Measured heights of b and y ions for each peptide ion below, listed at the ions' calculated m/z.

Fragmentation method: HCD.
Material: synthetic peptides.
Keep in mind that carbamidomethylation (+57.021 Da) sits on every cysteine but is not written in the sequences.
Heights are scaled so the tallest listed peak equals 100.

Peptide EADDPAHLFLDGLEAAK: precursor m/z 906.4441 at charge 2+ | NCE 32
147.113	32	y1
201.087	9	b2
218.150	40	y2
289.187	46	y3
418.230	25	y4
431.141	12	b4
528.194	5	b5
531.314	2	y5
588.335	54	y6
599.231	12	b6
607.332	31	y11++
641.291	14	b12++
642.851	5	y12++
691.377	100	y13++
697.833	8	b13++
703.362	18	y7
736.290	29	b7
748.891	25	y14++
762.354	11	b14++
806.404	8	y15++
816.446	23	y8
833.391	2	b16++
841.923	6	y16++
849.374	31	b8
963.515	66	y9
996.442	15	b9
1076.599	43	y10
1109.526	9	b10
1213.658	22	y11
1224.553	17	b11
1281.575	12	b12
1284.695	6	y12
1381.747	11	y13
1394.659	9	b13
1523.701	8	b14
1594.738	5	b15

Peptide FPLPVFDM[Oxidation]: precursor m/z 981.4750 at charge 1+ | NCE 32
166.053	22	y1
245.128	100	b2
281.080	32	y2
358.213	31	b3
428.149	60	y3
455.265	62	b4
554.334	25	b5
624.270	65	y5
737.354	42	y6

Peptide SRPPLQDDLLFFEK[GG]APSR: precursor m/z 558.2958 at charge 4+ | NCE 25
175.119	5	y1
180.106	5	y3++
215.624	3	y4++
219.627	21	b4++
244.140	35	b2
276.169	15	b5++
336.693	12	y5++
340.198	47	b6++
341.193	63	b3
359.204	74	y3
397.711	8	b7++
401.214	6	y6++
430.241	50	y4
438.246	4	b4
441.247	1	y10+++
474.749	29	y7++
511.767	25	b9++
548.283	53	y8++
551.330	100	b5
560.618	12	y13+++
604.825	40	y9++
641.843	7	b11++
657.011	3	b16+++
661.367	18	y10++
663.014	10	y16+++
672.379	29	y5
679.389	14	b6
718.880	14	y11++
776.394	47	y12++
794.416	2	b7
801.421	33	y6
840.423	21	y13++
900.968	2	b14++
909.442	13	b8
948.490	41	y7
1022.527	7	b9
1095.558	33	y8
1135.611	4	b10
1208.642	4	y9

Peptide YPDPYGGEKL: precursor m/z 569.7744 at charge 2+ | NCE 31
132.102	4	y1
260.197	10	y2
261.123	13	b2
376.150	21	b3
382.203	23	y7++
389.239	2	y3
439.716	2	y8++
446.261	3	y4
473.203	4	b4
488.243	38	y9++
503.282	19	y5
636.266	2	b5
666.346	11	y6
693.288	2	b6
750.309	3	b7
763.398	100	y7
878.425	30	y8
879.352	11	b8
975.478	21	y9
1007.447	2	b9

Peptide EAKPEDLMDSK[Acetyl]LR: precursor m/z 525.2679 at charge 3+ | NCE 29
175.119	5	y1
229.658	1	y3++
273.174	3	y4++
288.203	12	y2
329.182	2	b3
330.687	3	y5++
392.198	1	b7++
396.208	5	y6++
458.309	10	y3
545.341	37	y4
623.311	1	y10++
660.367	100	y5
670.304	17	b6
687.358	3	y11++
783.388	27	b7
791.408	29	y6
904.492	1	y7
914.429	2	b8

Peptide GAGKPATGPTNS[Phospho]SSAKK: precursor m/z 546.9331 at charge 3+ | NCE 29
129.066	18	b2
147.113	20	y1
314.182	12	b4
419.725	7	b10++
433.277	14	y4
482.272	8	b6
500.229	27	y9++
520.309	14	y5
528.740	15	y10++
579.264	8	y11++
583.320	28	b7
640.341	84	b8
663.308	100	y13++
687.307	11	y6
755.867	30	y15++
801.350	12	y7
902.398	17	y8
999.451	8	y9
1157.520	8	y11

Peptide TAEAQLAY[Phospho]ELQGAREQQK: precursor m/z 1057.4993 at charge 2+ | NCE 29
147.113	5	y1
173.092	23	b2
275.171	7	y2
302.135	37	b3
373.172	30	b4
403.230	10	y3
501.230	33	b5
532.273	9	y4
614.314	44	b6
685.352	13	b7
688.374	48	y5
807.388	25	y13++
816.432	100	y7
871.417	9	y14++
906.936	57	y15++
944.491	56	y8
971.457	31	y16++
1170.508	10	b10
1186.617	48	y10
1298.566	9	b11
1429.647	42	y11
1500.684	66	y12
1613.768	34	y13

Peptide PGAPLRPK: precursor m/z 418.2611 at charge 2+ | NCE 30
147.113	4	y1
155.081	60	b2
226.119	40	b3
244.166	4	y2
296.682	2	b6++
305.705	16	y5++
323.171	1	b4
341.224	5	y6++
400.267	3	y3
513.351	7	y4
592.357	4	b6
610.404	96	y5
681.441	28	y6
738.462	100	y7

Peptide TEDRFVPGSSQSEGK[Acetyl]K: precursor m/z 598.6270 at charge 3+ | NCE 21
147.113	3	y1
231.098	2	b2
325.151	2	b5++
359.690	4	y6++
374.240	7	y3
374.685	15	b6++
403.206	8	y7++
423.211	6	b7++
446.722	4	y8++
451.722	4	b8++
495.238	11	b9++
503.282	7	y4
523.759	100	y10++
538.754	4	b10++
573.293	2	y11++
590.314	30	y5
602.783	7	b11++
646.299	6	b12++
649.294	5	b5
710.821	2	b13++
718.373	10	y6
748.362	76	b6
782.392	6	y14++
805.405	8	y7
824.384	5	b15++
892.437	3	y8
902.437	5	b8
949.458	6	y9
989.469	7	b9
1046.511	17	y10
1076.501	3	b10

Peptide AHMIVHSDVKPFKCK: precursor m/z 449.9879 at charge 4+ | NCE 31
147.113	13	y1
209.103	100	b2
307.143	38	y2
340.144	34	b3
340.183	49	y5++
341.188	5	y8+++
345.181	13	b6++
388.697	4	b7++
404.231	8	y6++
405.882	3	b11+++
415.885	15	y10+++
435.238	20	y3
446.211	50	b8++
448.908	6	y11+++
453.228	28	b4
453.765	23	y7++
486.603	5	y12+++
495.745	7	b9++
497.603	1	b13+++
511.279	7	y8++
530.283	20	y13+++
550.946	3	b14+++
552.296	32	b5
554.795	39	y9++
559.792	6	b10++
575.969	6	y14+++
582.307	23	y4
623.324	28	y10++
672.858	18	y11++
679.360	94	y5
689.355	2	b6
729.400	5	y12++
807.455	5	y6
891.414	4	b8
906.523	3	y7
990.483	2	b9
1021.550	2	y8
1108.582	5	y9

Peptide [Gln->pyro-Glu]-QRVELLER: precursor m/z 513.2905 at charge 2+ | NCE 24
175.119	100	y1
268.140	59	b2
304.162	22	y2
417.246	29	y3
496.251	36	b4
530.330	37	y4
659.372	22	y5
722.420	36	b6
758.441	38	y6
851.462	96	b7